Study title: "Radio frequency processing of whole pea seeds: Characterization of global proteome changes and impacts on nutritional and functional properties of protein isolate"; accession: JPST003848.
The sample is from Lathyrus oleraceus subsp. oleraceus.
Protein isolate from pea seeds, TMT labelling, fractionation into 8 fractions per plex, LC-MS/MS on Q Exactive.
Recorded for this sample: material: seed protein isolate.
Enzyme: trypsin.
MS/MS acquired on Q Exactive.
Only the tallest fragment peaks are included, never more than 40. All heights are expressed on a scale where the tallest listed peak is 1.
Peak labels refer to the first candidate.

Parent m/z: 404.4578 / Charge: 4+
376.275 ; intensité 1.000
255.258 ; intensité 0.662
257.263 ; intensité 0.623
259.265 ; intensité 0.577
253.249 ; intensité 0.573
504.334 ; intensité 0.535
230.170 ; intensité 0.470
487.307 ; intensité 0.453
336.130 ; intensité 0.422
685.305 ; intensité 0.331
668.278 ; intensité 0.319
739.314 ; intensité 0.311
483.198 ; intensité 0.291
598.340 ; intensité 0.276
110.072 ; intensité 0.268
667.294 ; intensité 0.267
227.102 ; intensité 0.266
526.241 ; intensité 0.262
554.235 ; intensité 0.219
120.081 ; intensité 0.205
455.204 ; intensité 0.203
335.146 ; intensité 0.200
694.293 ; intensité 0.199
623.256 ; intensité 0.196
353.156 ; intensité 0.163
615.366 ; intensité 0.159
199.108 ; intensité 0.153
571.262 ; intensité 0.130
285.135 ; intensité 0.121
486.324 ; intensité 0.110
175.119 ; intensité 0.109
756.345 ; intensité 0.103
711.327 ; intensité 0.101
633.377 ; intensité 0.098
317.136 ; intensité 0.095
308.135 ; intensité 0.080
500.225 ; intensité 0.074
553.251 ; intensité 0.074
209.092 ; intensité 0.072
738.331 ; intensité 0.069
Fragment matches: y1 +K[+229.1629] (376.28), y2 +Q (504.33), y3 +E (633.38), b3 +QSH (353.16), b4 +F (500.23), b5 +A (571.26), b6 +N (685.31), b7 +A (756.35), y2-H2O (486.32), y2-NH3 (487.31), y3-H2O (615.37), b3-H2O (335.15), b3-NH3 (336.13), b4-NH3 (483.20), b5-H2O (553.25), b5-NH3 (554.24), b6-H2O (667.29), b6-NH3 (668.28), b7-H2O (738.33), b7-NH3 (739.31), int EP-CO (199.11), int EP-H2O (209.09), int EP (227.10), int HF (285.14), immonium H (110.07), immonium F (120.08), cleaved tag (230.17)
Ranking:
* QSHFANAEPEQK[+229.1629] - 99%
PTMs: a TMT 6/10/11-plex tag on K12
Theoretical neutral mass: 1613.8001 Da
Cleavages seen: 8 of 11
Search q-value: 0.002
Precursor neutral mass: 1613.802 Da